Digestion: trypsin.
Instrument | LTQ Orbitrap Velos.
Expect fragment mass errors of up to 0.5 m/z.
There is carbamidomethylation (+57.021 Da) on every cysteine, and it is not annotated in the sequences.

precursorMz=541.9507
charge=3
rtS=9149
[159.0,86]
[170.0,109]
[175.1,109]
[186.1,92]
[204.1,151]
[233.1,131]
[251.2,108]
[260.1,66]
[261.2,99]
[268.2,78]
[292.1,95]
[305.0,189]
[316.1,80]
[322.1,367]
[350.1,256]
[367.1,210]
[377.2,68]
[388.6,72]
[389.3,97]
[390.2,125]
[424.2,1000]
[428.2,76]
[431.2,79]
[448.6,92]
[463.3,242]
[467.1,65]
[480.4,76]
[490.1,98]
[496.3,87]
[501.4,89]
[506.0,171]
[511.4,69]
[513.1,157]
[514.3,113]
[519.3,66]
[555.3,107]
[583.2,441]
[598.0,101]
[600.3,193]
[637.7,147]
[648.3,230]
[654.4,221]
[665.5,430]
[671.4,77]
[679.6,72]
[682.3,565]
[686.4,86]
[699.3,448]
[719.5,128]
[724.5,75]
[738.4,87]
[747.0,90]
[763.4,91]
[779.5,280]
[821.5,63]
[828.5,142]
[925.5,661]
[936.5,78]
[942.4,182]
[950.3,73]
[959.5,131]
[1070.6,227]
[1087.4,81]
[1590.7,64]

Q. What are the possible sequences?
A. WYLHVPYQLGYGK (prob. 99%)

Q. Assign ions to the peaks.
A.
- y2, 204.1
- y3, 367.1
- y4, 424.2
- y6, 665.5
- y7, 828.5
- y8, 925.5
- y9(2+), 513.1
- y11(2+), 637.7
- y12(2+), 719.5
- b2, 350.1
- b4, 600.3
- b5, 699.3
- b7, 959.5
- b7(2+), 480.4
- b8, 1087.4
- y2-H2O, 186.1
- y5-H2O, 519.3
- b8-NH3, 1070.6
- a2, 322.1
- a5, 671.4
- b3 or y8(2+), 463.3

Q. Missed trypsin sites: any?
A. Missed sites: 0.

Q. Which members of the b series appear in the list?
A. b2, b4, b5, b7 and b8.

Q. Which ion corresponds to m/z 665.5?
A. The signal at m/z 665.5 is annotated y6: the last 6 residues (QLGYGK), charge 1+.

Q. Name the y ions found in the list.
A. y2, y3, y4, y6, y7, y8, y9, y11 and y12.